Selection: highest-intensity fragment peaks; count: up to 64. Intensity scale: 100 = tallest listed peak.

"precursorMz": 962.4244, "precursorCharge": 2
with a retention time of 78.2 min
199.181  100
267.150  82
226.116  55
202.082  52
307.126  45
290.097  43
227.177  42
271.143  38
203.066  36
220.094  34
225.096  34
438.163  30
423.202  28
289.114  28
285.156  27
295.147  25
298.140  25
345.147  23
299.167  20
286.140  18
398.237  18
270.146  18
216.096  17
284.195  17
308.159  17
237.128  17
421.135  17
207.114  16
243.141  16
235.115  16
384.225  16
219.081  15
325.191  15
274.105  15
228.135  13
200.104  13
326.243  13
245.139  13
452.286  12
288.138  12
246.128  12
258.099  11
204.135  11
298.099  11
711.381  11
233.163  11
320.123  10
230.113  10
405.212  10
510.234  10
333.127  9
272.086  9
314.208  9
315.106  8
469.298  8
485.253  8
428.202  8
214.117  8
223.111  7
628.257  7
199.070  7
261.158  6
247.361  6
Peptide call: FFQSFGDLSSADAIMSNS 90%
Modified residues: none
Elemental formula: C84H122N20O30S
Theoretical neutral mass: 1922.8356 Da
Precursor mass error: -0.7 ppm
Intensity explained: 36%
Bond coverage: 6 of 17
Taxon: Felis catus
Precursor neutral mass: 1922.834 Da
Residues the ladder does not order: F5-I14, N17-S18
Fragment matches: [(267.150, "a2"), (202.082, "y2-H2O"), (307.126, "y3"), (290.097, "y3-NH3"), (203.066, "y2-NH3"), (220.094, "y2"), (438.163, "y4"), (423.202, "b3"), (289.114, "y3-H2O"), (295.147, "b2"), (286.140, "internal-GDL"), (421.135, "y4-NH3"), (274.105, "internal-SAD"), (320.123, "internal-FGD"), (510.234, "b4")]

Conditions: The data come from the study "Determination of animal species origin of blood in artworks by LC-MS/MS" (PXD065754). Conditions of this sample: extract: tryptic peptide digest. The enzyme used for digestion was trypsin. The peptides were measured on timsTOF HT.